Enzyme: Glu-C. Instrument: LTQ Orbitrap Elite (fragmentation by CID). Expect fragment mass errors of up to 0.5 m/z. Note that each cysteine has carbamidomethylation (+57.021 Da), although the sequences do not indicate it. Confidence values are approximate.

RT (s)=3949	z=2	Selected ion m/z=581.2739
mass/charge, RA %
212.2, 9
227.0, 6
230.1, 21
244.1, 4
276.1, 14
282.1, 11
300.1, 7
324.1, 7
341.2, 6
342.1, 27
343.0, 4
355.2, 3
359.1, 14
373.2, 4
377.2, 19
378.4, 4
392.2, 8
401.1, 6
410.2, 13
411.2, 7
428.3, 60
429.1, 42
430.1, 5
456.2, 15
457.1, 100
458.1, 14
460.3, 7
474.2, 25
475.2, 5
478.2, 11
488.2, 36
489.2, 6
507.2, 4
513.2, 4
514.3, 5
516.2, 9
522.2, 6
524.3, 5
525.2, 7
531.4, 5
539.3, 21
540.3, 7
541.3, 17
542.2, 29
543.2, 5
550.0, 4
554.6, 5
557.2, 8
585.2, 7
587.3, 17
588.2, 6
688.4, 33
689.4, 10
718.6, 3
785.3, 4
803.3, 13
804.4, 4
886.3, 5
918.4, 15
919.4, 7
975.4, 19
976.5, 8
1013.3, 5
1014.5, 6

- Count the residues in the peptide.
  Peptide length = 10 residues.

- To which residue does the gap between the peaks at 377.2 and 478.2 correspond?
  The spacing comes out at 101.0. That corresponds to threonine (T), residue mass 101.0.

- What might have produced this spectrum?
  WGDDIPTTKE
P(correct): 0.99

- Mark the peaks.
  244.1: b2, 276.1: y2, 341.2: b3-H2O, 342.1: b3-NH3, 359.1: b3, 377.2: y3, 378.4: y3 isotope, 456.2: b4-H2O, 460.3: y4-H2O, 474.2: b4, 475.2: b4 isotope, 478.2: y4, 488.2: y9++, 557.2: y5-H2O, 587.3: b5, 588.2: b5 isotope, 688.4: y6, 689.4: y6 isotope, 785.3: b7, 803.3: y7, 804.4: y7 isotope, 886.3: b8, 918.4: y8, 919.4: y8 isotope, 975.4: y9, 976.5: y9 isotope, 1014.5: b9